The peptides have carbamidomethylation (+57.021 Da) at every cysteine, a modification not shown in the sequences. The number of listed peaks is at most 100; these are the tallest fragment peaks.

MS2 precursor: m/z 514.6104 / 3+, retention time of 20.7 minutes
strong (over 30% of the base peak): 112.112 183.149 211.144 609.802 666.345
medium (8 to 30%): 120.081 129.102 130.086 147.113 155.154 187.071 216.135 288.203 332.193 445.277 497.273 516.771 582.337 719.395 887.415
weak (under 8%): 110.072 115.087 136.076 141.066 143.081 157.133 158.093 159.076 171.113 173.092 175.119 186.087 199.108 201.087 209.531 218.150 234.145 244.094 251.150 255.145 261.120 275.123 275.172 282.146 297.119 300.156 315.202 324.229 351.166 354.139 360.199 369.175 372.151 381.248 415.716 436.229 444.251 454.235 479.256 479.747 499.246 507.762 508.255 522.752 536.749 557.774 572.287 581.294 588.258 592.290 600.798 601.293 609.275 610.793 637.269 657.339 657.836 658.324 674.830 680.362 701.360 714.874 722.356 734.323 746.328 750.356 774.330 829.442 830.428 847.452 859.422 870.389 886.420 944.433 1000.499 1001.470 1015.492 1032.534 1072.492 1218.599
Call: [+26.0157]-LAIGEGQQHHLGGAK
Probability correct: 75%
Competing matches: other 25%
Identified fragments: 110.07 imm. H | 112.11 a1 | 129.10 y1-H2O | 130.09 y1-NH3 | 147.11 y1 | 158.09 int(GQ-CO) | 159.08 int(GE-CO) | 171.11 int(IG) | 183.15 a2 | 186.09 int(GQ) | 187.07 int(GE) | 211.14 b2 | 218.15 y2 | 244.09 int(GEG) | 251.15 int(HL) | 275.12 int(HH) | 275.17 y3 | 282.15 int(IGE-H2O) | 300.16 int(IGE) | 324.23 b3 | 332.19 y4 | 360.20 y7^2 | 372.15 int(GEGQ) | 381.25 b4 | 415.72 y8-NH3^2 | 445.28 y5 | 479.75 y9-NH3^2 | 508.26 y10-NH3^2 | 516.77 y10^2 | 572.29 y11-H2O^2 | 581.29 y11^2 | 582.34 y6 | 600.80 y12-H2O^2 | 601.29 y12-NH3^2 | 609.80 y12^2 | 657.34 y13-H2O^2 | 657.84 y13-NH3^2 | 666.35 y13^2 | 719.40 y7 | 830.43 y8-NH3 | 847.45 y8 | 1032.53 y10 | 1218.60 y12

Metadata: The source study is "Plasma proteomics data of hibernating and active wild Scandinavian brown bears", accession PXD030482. This one is from Ursus arctos arctos. Peptides were generated by digestion with trypsin. The instrument was Q Exactive HF, and the fragmentation method was HCD.